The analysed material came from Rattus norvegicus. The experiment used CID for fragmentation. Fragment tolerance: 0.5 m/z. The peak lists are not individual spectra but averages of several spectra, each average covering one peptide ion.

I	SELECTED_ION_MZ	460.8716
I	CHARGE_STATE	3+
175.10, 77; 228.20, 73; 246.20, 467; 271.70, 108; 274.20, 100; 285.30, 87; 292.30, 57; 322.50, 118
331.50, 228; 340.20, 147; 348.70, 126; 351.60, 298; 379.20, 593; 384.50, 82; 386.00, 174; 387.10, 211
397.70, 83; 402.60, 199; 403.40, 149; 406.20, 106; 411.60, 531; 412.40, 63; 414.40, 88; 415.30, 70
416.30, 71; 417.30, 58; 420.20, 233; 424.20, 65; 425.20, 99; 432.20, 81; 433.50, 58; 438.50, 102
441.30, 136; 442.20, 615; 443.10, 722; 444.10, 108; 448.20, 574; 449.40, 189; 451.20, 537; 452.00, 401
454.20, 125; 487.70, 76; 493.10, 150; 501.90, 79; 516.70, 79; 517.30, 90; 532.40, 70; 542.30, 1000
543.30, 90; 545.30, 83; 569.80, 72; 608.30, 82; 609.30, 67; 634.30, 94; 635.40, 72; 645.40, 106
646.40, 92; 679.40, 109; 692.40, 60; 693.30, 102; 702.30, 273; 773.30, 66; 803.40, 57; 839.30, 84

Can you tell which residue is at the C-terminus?
R, that is, arginine.

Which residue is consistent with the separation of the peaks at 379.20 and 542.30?
Difference 163.10, in line with tyrosine (Y) (residue mass 163.06).

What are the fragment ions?
175.10,y1
379.20,y3
542.30,y4
271.70,y4(2+)
702.30,y5
351.60,y5(2+)
773.30,y6
387.10,y6(2+)
487.70,y8(2+)
545.30,y9(2+)
292.30,b2
608.30,b5
679.40,b6
340.20,b6(2+)
839.30,b7
420.20,b7(2+)
501.90,b8(2+)
274.20,b2-18
543.30,y4+i

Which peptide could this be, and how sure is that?
YKDSNAC[Carbamidomethyl]YGFR
Conf.: 0.99

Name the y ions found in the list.
y1, y3, y4, y5, y6, y8 and y9.